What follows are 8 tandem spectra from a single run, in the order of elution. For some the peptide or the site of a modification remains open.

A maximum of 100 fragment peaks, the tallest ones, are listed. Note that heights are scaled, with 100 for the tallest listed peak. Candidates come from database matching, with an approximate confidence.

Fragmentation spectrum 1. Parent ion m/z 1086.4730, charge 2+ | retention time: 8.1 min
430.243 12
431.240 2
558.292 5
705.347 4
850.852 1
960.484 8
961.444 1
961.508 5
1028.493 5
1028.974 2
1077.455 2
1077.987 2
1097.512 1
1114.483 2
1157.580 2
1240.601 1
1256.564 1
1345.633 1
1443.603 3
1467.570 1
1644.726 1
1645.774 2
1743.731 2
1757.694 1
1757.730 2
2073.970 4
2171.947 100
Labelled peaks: 430.243 (y4), 558.292 (y5), 850.852 (y15^2+), 960.484 (y9), 1077.455 (precursor-18^2+), 1114.483 (b11-98), 1157.580 (y11-98), 1345.633 (y13-98), 1443.603 (y13), 1467.570 (b14), 1644.726 (b16-98), 1757.730 (y16)
Matches:
  IATEGPC(cam)STS(ph)QPSAFQPSAR: 0.70
  IATEGPC(cam)S(ph)TSQPSAFQPSAR: 0.10
  IATEGPC(cam)ST(ph)SQPSAFQPSAR: 0.10
Too few site-determining ions to place the modification firmly.
Neutral mass: 2170.931 Da

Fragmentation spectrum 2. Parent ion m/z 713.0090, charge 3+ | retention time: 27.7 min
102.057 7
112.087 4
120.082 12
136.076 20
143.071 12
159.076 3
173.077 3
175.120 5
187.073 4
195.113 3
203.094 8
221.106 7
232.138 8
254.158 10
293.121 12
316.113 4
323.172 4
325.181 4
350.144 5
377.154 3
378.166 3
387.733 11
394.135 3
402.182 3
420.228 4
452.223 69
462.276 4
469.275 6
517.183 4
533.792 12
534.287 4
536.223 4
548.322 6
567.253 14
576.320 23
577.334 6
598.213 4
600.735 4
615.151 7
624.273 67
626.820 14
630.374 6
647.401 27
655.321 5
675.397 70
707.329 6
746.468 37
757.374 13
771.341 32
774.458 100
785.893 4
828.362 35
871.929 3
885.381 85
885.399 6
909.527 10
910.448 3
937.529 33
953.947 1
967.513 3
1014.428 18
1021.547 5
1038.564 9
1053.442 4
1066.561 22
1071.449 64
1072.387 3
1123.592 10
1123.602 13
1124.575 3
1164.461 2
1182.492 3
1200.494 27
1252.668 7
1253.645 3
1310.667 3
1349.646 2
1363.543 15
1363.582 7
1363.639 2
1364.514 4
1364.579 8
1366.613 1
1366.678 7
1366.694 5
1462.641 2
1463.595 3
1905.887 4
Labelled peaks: 112.087 (immonium R-17), 120.082 (immonium F), 136.076 (immonium Y), 159.076 (int. EG-28), 175.120 (y1), 187.073 (int. EG), 195.113 (int. PP), 232.138 (y2), 254.158 (b2), 316.113 (int. EGE), 323.172 (int. PPGA), 387.733 (b8^2+), 452.223 (y4), 469.275 (b9^2+), 533.792 (b10^2+), 536.223 (y11^2+), 567.253 (y5), 576.320 (b6), 624.273 (y6), 626.820 (b12^2+), 647.401 (a7), 655.321 (b13^2+), 675.397 (b7), 707.329 (precursor-17^3+), 746.468 (a8), 757.374 (b15^2+), 771.341 (y7), 774.458 (b8), 785.893 (b16^2+), 828.362 (y8), 885.381 (y9), 885.399 (y18-17^2+), 909.527 (a9), 937.529 (b9), 1014.428 (y10), 1053.442 (y11-18), 1066.561 (b10), 1071.449 (y11), 1123.592 (b11), 1182.492 (y12-18), 1200.494 (y12), 1349.646 (b14-17), 1363.543 (y13), 1366.678 (b14), 1462.641 (y14), 1905.887 (b19)
Matches:
  RPPPGAVVYEGEGGFGDGYGR: 0.99
Theoretical neutral mass: 2136.0025 Da
Explained intensity: 82%
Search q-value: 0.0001
Neutral mass: 2136.005 Da
Stretches of unproven order: R1-P2, P3-A6, G18-Y19

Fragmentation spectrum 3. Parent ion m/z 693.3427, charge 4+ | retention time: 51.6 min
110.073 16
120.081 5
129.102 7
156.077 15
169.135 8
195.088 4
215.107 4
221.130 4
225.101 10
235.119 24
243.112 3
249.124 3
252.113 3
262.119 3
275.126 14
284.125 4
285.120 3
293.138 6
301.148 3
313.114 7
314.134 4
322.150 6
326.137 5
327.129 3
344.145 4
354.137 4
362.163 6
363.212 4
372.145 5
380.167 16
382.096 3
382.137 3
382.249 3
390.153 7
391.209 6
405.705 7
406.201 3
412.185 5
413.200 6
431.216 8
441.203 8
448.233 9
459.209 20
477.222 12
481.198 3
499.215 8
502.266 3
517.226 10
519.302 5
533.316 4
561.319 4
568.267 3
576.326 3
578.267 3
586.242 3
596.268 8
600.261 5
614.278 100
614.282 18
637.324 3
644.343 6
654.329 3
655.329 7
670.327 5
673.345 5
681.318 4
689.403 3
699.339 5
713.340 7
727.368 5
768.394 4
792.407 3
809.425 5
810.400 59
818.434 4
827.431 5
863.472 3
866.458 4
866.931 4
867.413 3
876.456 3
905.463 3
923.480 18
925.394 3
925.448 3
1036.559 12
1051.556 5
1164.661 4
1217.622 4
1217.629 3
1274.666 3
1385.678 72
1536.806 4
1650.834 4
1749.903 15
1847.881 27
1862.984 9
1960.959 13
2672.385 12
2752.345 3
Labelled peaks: 110.073 (immonium H), 120.081 (immonium F), 156.077 (y1), 195.088 (int. GH), 215.107 (b2), 221.130 (int. TF-28), 235.119 (int. PH), 249.124 (int. TF), 262.119 (int. FN), 275.126 (y2-18), 284.125 (b3-98), 293.138 (y2), 322.150 (int. PHS), 362.163 (y3-18), 380.167 (y3), 382.096 (b3), 391.209 (int. PVGH), 405.705 (y7^2+), 412.185 (b4-98), 448.233 (int. PVGHG), 459.209 (int. PHSH), 499.215 (b5-98), 517.226 (y4), 586.242 (b6-98), 596.268 (y5-18), 614.278 (y5), 654.329 (b18^3+), 655.329 (int. PVPHSH), 699.339 (b7-98), 713.340 (y6), 810.400 (y7), 818.434 (b16-98^2+), 827.431 (b8-98), 867.413 (b16^2+), 905.463 (y8-18), 923.480 (y8), 925.394 (b8), 1217.629 (b12-98), 1274.666 (b13-98), 1385.678 (precursor^2+), 1749.903 (b17-98), 1847.881 (b17), 1862.984 (b18-98), 1960.959 (b18)
Matches:
  VDS(ph)QSSLKPVGHGITFNLPVPHSHH: 0.95
Theoretical neutral mass: 2769.3388 Da
Explained intensity: 67%
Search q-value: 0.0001
Neutral mass: 2769.342 Da
Stretches of unproven order: V1-D2, Q4-K8, P9-F16

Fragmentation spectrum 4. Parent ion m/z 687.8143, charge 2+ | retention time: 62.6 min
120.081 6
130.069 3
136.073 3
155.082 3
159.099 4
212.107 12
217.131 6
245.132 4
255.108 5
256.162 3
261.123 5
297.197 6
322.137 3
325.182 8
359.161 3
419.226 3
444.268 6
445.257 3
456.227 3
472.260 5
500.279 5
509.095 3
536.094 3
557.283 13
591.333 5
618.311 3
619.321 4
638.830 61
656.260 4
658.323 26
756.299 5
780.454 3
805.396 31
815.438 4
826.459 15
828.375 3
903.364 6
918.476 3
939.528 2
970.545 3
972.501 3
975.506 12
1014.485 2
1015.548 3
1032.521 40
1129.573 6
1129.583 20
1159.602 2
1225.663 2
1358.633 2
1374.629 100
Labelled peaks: 120.081 (immonium F), 155.082 (int. PG), 217.131 (a2), 245.132 (b2), 419.226 (int. GLFT), 472.260 (b5), 557.283 (y6-98), 619.321 (b6), 638.830 (precursor-98^2+), 658.323 (y7-98), 756.299 (y7), 805.396 (y8-98), 903.364 (y8), 918.476 (y9-98), 975.506 (y10-98), 1032.521 (y11-98), 1129.573 (y12-98)
Matches:
  FPGGLFTGGQAS(ph)R: 0.95
Theoretical neutral mass: 1373.6129 Da
Explained intensity: 48%
Neutral mass: 1373.614 Da
Stretches of unproven order: F1-P2, G3-L5, T7-R13

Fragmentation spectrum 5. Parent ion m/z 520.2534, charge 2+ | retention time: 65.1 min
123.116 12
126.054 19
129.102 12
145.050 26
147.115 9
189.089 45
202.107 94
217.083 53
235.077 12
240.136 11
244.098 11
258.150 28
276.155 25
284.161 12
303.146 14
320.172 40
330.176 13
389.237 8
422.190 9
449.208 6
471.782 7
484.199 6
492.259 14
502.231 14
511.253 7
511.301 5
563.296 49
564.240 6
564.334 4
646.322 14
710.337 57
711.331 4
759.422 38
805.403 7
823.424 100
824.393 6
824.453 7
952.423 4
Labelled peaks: 129.102 (y1-18), 147.115 (y1), 189.089 (a2), 217.083 (b2), 235.077 (int. M(ox)S), 276.155 (y2), 389.237 (y3), 511.253 (precursor-18^2+), 563.296 (y5), 564.240 (b5), 710.337 (y6), 759.422 (y7-64), 805.403 (y7-18), 823.424 (y7)
Matches:
  SELM(ox)SSIEK: 0.99
Theoretical neutral mass: 1038.4903 Da
Explained intensity: 53%
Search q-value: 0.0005
Neutral mass: 1038.492 Da
Stretches of unproven order: S1-E2

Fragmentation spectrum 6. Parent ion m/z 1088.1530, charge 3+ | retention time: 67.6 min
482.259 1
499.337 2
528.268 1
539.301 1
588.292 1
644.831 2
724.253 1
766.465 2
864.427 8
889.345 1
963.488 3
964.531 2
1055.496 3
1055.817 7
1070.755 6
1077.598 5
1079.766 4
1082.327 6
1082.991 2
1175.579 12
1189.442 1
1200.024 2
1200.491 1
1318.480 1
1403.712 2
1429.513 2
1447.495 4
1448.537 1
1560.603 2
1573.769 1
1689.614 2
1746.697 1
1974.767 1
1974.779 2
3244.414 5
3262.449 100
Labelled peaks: 482.259 (y8^2+), 499.337 (y4), 539.301 (y10-98^2+), 588.292 (y10^2+), 644.831 (y11^2+), 724.253 (b12^2+), 766.465 (y7-98), 864.427 (y7), 889.345 (b7), 963.488 (y8), 1055.496 (precursor-98^3+), 1077.598 (y10-98), 1175.579 (y10), 1189.442 (b10), 1200.024 (b21^2+), 1318.480 (b11), 1403.712 (y12), 1429.513 (b12-18), 1560.603 (b13), 1573.769 (y14), 1746.697 (b15), 1974.779 (b17), 3262.449 (precursor)
Matches:
  EYSQDHEANDEEIEGLDLPDVPTS(ph)PVRK: 0.80
  EYSQDHEANDEEIEGLDLPDVPT(ph)SPVRK: 0.10
Too few site-determining ions to place the modification firmly.
Neutral mass: 3261.437 Da

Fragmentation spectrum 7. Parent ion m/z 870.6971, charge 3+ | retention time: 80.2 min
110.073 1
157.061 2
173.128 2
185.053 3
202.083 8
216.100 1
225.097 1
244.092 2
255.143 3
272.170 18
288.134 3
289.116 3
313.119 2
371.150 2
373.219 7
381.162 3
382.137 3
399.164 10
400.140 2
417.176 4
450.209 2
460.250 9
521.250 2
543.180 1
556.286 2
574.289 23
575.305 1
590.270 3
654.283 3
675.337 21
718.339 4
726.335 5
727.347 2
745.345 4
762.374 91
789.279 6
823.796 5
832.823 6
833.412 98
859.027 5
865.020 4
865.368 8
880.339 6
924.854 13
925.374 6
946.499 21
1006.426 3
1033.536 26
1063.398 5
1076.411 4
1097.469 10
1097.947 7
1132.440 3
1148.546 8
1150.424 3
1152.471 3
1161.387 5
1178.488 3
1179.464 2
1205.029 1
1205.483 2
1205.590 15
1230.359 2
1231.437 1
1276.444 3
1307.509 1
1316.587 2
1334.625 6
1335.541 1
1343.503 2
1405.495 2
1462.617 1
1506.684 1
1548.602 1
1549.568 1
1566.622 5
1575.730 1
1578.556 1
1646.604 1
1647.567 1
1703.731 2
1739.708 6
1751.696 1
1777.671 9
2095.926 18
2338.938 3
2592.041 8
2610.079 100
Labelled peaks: 110.073 (immonium H), 185.053 (b2-17), 202.083 (b2), 216.100 (int. SQ), 225.097 (int. SH), 255.143 (y2-17), 272.170 (y2), 289.116 (b3), 373.219 (y3), 399.164 (b4-18), 400.140 (b4-17), 417.176 (b4), 450.209 (int. PASHG), 460.250 (y4), 521.250 (int. PASHGA), 556.286 (y5-18), 574.289 (y5), 654.283 (b7-18), 675.337 (y6), 745.345 (y7-17), 762.374 (y7), 789.279 (b16^2+), 823.796 (b17-18^2+), 833.412 (y8), 865.020 (precursor-17^3+), 880.339 (b18-18^2+), 924.854 (b19^2+), 946.499 (y9), 1006.426 (b11-98), 1033.536 (y10), 1097.469 (y22^2+), 1148.546 (y11), 1152.471 (y23-18^2+), 1178.488 (b13-98), 1205.590 (y12), 1276.444 (b13), 1307.509 (b14-98), 1316.587 (y13-18), 1334.625 (y13), 1405.495 (b14), 1506.684 (y15), 1566.622 (b17-98), 1646.604 (b17-18), 1647.567 (b17-17), 1703.731 (y18-98), 1777.671 (b18), 2095.926 (y22-98), 2338.938 (b24), 2610.079 (precursor)
Matches:
  SNSQPASHGAS(ph)GDEGDSLASTNSTPR: 0.55
  SNSQPAS(ph)HGASGDEGDSLASTNSTPR: 0.40
Too few site-determining ions to place the modification firmly.
Neutral mass: 2609.069 Da

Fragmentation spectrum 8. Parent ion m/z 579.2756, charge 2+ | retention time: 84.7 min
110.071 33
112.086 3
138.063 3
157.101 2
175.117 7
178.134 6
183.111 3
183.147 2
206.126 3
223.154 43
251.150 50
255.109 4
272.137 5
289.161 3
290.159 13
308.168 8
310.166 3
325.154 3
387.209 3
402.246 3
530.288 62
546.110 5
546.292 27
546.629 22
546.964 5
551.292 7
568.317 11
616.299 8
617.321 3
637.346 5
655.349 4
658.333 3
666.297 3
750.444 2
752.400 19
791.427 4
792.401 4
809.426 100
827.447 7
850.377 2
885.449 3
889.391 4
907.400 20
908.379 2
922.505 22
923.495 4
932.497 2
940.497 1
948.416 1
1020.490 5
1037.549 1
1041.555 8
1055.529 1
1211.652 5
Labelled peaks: 110.071 (immonium H), 112.086 (immonium R-17), 175.117 (y1), 223.154 (a2), 251.150 (b2), 272.137 (y2-17), 289.161 (y2), 290.159 (b3-18), 308.168 (b3), 387.209 (b4-18), 402.246 (y3), 530.288 (precursor-98^2+), 568.317 (y5-98), 655.349 (y6-98), 658.333 (b7-98), 666.297 (y5), 752.400 (y7-98), 809.426 (y8-98), 850.377 (y7), 885.449 (b9-98), 889.391 (y8-18), 907.400 (y8), 922.505 (y9-98), 1020.490 (y9)
Matches:
  HLGPSPS(ph)LNR: 0.90
  HLGPS(ph)PSLNR: 0.10
Too few site-determining ions to place the modification firmly.
Theoretical neutral mass: 1156.5390 Da
Explained intensity: 73%
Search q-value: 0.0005
Neutral mass: 1156.537 Da
Stretches of unproven order: P4-S5, P6-S7

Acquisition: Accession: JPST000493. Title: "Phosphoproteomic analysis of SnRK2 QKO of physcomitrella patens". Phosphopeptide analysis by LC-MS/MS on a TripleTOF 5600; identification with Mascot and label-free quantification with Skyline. The sample: organism: Physcomitrella patens. Proteolytic enzyme: trypsin. Acquisition was done on TripleTOF 5600.